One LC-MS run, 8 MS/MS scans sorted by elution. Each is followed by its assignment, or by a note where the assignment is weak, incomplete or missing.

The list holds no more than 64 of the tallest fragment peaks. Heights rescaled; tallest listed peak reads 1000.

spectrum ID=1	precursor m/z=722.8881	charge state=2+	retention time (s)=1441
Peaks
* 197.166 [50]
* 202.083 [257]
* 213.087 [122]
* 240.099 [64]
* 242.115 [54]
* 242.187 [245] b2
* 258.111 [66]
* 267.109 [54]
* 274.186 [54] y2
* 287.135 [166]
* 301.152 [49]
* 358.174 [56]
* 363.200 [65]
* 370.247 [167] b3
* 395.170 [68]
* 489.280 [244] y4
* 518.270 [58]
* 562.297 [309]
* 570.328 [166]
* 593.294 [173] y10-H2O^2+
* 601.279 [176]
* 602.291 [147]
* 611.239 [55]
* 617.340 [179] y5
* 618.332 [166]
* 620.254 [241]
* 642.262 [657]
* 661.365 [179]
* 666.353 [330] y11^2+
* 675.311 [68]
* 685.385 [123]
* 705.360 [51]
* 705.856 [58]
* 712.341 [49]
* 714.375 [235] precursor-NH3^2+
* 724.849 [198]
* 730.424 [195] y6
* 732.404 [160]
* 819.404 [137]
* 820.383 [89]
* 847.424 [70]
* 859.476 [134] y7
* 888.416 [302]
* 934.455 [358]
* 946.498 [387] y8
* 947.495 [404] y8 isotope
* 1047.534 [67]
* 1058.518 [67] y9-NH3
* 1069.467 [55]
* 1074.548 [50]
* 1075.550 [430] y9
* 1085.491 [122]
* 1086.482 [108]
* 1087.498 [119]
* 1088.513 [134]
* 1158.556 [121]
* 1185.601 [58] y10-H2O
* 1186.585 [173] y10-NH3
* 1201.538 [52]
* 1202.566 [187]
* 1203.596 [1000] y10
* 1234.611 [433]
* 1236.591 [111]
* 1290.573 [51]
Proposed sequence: LKQQ(deam)SELQSQVR - 98%
Modified residues: deamidation on Q4 | Backbone bonds with an ion: 9 of 11 | Residues the ladder does not order: S9-Q10, V11-R12

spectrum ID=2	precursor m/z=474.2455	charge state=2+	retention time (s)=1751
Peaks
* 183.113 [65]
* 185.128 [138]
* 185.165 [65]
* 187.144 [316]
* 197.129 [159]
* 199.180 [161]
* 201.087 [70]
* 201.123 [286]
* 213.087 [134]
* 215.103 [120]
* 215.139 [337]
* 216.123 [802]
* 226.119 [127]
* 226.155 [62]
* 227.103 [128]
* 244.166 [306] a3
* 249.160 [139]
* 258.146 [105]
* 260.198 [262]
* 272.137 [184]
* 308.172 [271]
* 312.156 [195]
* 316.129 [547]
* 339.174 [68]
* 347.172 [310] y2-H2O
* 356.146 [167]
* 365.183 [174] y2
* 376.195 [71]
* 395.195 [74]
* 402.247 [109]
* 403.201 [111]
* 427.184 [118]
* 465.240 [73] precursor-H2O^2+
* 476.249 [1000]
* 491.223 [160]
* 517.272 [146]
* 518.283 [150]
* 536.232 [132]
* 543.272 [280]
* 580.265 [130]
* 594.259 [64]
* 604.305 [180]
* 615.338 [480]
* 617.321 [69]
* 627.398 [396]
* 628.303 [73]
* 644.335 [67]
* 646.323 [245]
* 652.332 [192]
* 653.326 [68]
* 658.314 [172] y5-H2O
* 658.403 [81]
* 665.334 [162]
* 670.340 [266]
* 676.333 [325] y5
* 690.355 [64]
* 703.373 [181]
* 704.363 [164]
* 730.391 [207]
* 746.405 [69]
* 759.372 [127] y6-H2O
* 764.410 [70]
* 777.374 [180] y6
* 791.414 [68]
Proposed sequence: VATPVDW(diox)K - 35%

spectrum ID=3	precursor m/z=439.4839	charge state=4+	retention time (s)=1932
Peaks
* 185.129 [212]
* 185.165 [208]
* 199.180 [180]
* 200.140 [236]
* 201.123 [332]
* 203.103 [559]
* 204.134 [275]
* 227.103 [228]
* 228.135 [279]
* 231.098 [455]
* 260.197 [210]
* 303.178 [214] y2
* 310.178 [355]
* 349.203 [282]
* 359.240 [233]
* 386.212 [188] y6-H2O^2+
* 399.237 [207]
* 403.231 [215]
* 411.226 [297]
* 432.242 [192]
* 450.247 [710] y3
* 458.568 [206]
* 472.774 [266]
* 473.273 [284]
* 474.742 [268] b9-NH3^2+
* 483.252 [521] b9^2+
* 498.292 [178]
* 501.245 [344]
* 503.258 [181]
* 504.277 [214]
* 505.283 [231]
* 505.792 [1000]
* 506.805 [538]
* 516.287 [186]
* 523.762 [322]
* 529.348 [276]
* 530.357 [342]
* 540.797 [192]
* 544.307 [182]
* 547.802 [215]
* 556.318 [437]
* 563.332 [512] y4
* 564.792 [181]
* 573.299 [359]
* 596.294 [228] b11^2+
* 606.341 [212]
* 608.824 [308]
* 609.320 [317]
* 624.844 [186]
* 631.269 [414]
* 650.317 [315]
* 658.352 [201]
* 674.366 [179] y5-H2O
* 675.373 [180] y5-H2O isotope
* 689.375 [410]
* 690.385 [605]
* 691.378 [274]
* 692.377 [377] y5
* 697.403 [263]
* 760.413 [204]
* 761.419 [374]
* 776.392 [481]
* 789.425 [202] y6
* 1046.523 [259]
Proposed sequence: RGHKDTAQAPEIFQR picked at isotope +1 - 90%
Modified residues: none | Backbone bonds with an ion: 5 of 14 | Residues the ladder does not order: R1-A9, Q14-R15

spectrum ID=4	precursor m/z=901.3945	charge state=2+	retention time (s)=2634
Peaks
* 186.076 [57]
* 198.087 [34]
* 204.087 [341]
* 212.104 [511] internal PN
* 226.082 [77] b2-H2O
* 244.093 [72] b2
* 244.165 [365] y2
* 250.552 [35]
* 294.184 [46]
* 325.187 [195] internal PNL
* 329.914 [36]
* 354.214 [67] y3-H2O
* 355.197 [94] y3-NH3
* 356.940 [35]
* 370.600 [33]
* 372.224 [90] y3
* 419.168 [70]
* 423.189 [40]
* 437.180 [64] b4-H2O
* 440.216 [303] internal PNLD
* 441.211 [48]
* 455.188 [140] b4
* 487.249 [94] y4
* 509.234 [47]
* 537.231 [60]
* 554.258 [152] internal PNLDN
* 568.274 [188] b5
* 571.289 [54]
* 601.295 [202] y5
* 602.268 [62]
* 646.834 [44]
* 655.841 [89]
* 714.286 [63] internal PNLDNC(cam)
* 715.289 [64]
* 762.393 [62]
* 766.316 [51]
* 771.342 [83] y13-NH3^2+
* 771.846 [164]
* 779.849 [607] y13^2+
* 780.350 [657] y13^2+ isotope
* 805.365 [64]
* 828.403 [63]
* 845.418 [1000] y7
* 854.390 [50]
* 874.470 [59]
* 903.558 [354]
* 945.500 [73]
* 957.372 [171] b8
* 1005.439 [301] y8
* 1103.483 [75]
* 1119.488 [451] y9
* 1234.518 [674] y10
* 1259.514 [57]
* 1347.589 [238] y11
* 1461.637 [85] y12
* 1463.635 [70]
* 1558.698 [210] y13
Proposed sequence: S(fo)QPNLDNC(cam)PFNDQPK - 45%; else (fo)-SQPNLDNC(cam)PFNDQPK - 45%
The doubt is over which residue is modified.

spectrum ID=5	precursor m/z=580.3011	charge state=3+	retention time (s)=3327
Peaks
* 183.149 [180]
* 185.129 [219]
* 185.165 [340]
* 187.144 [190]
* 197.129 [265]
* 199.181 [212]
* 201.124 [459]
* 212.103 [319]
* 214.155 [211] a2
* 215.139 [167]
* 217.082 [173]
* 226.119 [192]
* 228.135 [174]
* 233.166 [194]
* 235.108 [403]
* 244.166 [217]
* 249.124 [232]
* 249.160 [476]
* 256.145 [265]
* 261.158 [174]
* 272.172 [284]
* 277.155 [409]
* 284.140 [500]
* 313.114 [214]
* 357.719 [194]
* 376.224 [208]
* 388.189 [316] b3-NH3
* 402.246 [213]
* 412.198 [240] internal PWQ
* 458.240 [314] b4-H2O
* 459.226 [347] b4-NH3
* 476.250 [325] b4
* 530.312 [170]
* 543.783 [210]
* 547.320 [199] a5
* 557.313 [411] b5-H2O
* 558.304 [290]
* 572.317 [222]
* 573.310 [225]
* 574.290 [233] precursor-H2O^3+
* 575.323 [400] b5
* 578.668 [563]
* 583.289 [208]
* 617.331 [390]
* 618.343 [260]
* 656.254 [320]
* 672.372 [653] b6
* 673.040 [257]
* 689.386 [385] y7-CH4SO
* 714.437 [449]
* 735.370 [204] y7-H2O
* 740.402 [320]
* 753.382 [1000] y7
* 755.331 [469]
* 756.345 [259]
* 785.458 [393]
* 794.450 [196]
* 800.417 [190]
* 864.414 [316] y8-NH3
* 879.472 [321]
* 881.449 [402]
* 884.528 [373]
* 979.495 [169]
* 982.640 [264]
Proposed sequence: QIYAVPWQGTM(ox)TLSK - 90%
Modified residues: oxidation on M11 | Backbone bonds with an ion: 4 of 14 | Residues the ladder does not order: Q1-A4, W7-Q8, G9-K15

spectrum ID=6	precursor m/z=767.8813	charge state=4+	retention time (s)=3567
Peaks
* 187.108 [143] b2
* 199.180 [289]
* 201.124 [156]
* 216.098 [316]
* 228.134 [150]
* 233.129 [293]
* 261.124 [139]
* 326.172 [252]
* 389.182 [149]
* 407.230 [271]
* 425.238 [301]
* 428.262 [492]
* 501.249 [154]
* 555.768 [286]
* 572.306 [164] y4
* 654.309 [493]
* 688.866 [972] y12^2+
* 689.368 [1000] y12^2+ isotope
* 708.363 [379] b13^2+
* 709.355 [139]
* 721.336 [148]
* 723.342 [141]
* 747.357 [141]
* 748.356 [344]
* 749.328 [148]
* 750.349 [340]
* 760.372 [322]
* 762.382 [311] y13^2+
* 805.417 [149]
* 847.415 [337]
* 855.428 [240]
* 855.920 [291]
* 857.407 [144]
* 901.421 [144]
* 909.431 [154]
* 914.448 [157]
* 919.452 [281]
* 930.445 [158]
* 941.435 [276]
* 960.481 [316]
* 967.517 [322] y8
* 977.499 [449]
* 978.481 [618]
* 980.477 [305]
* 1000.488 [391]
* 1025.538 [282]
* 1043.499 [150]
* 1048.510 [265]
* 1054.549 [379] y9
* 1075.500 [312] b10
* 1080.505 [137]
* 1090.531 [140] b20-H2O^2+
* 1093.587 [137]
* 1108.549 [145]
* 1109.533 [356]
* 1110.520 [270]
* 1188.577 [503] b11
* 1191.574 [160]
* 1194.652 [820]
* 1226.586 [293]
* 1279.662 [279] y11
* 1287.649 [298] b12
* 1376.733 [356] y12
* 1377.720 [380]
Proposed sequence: VSGDYGHPVYIVQEM(ox)PPQSPANIYYKV picked at isotope +1 - 90%
Modified residues: oxidation on M15 | Backbone bonds with an ion: 11 of 26 | Residues the ladder does not order: V1-S2, G3-Y10, P17-Q18, P20-I23, Y24-V27

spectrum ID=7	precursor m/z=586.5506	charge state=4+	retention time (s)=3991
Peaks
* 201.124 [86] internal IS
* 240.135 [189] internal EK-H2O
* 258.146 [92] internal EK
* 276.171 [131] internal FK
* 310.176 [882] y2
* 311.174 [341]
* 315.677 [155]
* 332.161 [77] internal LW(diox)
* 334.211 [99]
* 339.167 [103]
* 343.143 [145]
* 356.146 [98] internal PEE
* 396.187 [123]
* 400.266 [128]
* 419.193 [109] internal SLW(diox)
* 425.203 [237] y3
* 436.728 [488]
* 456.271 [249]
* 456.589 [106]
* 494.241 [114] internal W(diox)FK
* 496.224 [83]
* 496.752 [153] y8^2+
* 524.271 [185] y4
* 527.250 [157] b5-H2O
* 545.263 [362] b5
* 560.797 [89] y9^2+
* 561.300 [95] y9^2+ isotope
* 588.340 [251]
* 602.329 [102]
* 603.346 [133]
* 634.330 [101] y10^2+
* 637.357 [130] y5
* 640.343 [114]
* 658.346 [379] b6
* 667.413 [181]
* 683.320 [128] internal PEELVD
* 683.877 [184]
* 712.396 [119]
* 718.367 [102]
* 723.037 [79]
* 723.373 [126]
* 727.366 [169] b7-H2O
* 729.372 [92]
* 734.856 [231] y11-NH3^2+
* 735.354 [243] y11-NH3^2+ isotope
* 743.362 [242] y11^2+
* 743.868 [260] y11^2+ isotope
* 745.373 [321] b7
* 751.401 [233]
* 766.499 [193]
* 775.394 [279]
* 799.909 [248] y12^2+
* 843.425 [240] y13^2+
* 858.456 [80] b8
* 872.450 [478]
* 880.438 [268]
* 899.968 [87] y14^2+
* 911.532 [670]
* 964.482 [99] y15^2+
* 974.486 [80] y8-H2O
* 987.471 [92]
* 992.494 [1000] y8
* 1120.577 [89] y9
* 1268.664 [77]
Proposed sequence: SAEKEISLW(diox)FKPEELVDYK - 90%
Modified residues: dioxidation on W9 | Backbone bonds with an ion: 12 of 18 | Residues the ladder does not order: S1-K4, P12-E14, Y18-K19

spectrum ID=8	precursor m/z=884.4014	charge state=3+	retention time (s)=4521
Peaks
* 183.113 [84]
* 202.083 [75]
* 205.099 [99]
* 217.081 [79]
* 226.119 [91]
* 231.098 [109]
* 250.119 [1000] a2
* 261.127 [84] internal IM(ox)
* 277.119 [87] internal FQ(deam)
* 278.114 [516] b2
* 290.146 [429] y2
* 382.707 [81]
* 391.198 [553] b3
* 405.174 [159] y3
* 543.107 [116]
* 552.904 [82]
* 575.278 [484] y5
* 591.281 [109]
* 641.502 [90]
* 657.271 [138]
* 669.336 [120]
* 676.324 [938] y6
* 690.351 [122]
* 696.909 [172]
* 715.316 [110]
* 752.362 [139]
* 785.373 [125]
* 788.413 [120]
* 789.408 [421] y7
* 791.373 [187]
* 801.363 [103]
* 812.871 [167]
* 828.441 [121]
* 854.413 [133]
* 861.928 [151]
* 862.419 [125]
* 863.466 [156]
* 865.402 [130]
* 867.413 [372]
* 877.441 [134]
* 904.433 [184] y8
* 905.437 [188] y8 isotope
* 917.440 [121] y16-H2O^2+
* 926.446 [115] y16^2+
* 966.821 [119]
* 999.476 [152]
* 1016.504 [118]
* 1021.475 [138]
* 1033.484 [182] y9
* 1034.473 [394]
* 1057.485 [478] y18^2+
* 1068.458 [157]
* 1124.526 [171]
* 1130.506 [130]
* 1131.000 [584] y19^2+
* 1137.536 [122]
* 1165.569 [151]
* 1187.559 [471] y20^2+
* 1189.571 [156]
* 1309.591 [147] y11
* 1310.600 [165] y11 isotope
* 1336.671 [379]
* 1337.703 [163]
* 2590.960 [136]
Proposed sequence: NYIM(ox)DFQ(deam)VGKEFEEDLTGIDDR - 45%

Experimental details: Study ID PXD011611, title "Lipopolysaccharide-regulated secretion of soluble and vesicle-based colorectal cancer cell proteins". Sample: Homo sapiens. The sample: health: colorectal cancer. Digested with trypsin. Acquisition: HCD on Q Exactive.